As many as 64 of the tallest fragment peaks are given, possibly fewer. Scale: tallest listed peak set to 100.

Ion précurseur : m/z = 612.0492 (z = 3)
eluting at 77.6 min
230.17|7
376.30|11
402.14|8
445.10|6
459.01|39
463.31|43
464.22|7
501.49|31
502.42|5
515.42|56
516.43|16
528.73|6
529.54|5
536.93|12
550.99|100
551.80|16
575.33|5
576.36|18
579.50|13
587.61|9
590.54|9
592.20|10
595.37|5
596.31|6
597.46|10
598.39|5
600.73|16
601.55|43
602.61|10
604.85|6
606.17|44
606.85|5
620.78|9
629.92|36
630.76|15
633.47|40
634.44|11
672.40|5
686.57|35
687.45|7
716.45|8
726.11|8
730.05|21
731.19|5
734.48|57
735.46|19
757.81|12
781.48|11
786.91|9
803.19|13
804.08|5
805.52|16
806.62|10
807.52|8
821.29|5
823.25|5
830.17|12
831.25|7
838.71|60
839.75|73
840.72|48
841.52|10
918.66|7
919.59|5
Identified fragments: 376.30 is y1; 459.01 is b4^2; 463.31 is y2; 464.22 is y2 13C; 515.42 is b5^2; 550.99 is b6^2; 576.36 is y3; 601.55 is b7^2; 606.17 is parent-H2O^3; 629.92 is b8^2; 633.47 is y4; 634.44 is y4 13C; 686.57 is b9^2; 716.45 is y5-H2O; 730.05 is b10^2; 734.48 is y5; 735.46 is y5 13C; 805.52 is y6; 806.62 is y6 13C; 918.66 is y7; 919.59 is y7 13C
Ranked matches:
#1 (tmt)-K(tmt)QSNLATGLSK(tmt) [0.99]
PTMs: a TMT 6/10/11-plex tag on the N-terminus, a TMT 6/10/11-plex tag on K1 and a TMT 6/10/11-plex tag on K11
Chemical formula: C72[13C]12H147N18[15N]3O23
Monoisotopic mass: 1833.1292 Da
Mass error: -1.9 ppm
Share of listed intensity explained: 53%
Bonds covered: 7 of 10
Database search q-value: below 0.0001
From protein: SH3 domain-containing protein 19 (SH3D19, Q5HYK7)
Order taken from the database: K1-N4

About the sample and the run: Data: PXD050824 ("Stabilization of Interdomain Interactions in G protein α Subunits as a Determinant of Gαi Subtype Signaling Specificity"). The sample derives from Homo sapiens. Digest: trypsin. The measurements used Orbitrap Fusion as the mass spectrometer and CID for fragmentation. Fragments were measured at unit resolution, so match them within 0.5 m/z.